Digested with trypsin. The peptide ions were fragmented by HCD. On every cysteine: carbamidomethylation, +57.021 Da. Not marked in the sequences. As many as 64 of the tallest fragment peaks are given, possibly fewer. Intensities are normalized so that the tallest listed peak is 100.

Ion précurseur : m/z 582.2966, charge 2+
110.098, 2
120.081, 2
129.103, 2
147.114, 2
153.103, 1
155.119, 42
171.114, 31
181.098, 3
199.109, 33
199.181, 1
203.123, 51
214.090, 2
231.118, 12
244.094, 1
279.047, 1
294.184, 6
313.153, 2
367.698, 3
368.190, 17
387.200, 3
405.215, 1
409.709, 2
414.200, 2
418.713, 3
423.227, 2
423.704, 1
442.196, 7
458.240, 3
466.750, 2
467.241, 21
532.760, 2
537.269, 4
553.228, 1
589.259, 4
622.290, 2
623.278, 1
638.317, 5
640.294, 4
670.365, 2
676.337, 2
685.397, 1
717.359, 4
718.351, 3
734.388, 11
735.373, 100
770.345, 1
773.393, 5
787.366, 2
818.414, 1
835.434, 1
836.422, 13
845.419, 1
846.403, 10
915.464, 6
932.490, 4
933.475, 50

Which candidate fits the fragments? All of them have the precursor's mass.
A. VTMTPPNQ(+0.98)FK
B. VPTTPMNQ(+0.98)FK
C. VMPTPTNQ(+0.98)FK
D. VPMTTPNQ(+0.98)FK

C - VMPTPTNQ(+0.98)FK.

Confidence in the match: very likely
Not ruled out: VMPTPTN(+0.98)QFK	long shot
Fragment matches for the first candidate: {"y(1)": 147.114, "y(2)": 294.184, "y(3)": 423.227, "y(4)": 537.269, "y(5)": 638.317, "y(6)": 735.373, "y(6)++": 368.190, "y(7)": 836.422, "y(7)++": 418.713, "y(8)": 933.475, "y(8)++": 467.241, "y(9)++": 532.760, "b(2)": 231.118, "y(1)-H2O": 129.103, "y(3)-H2O": 405.215, "y(6)-H2O": 717.359, "y(6)-NH3": 718.351, "y(7)-H2O": 818.414, "y(7)-H2O++": 409.709, "y(8)-H2O": 915.464, "y(8)-H2O++": 458.240, "a(2)": 203.123, "internal PT-CO": 171.114, "internal PT-H2O": 181.098, "internal PT": 199.109, "internal NQ(+0.98)": 244.094, "internal PTN": 313.153, "internal TPTN": 414.200, "internal PTNQ(+0.98)": 442.196, "internal PTPTNQ(+0.98)": 640.294, "imm. F": 120.081}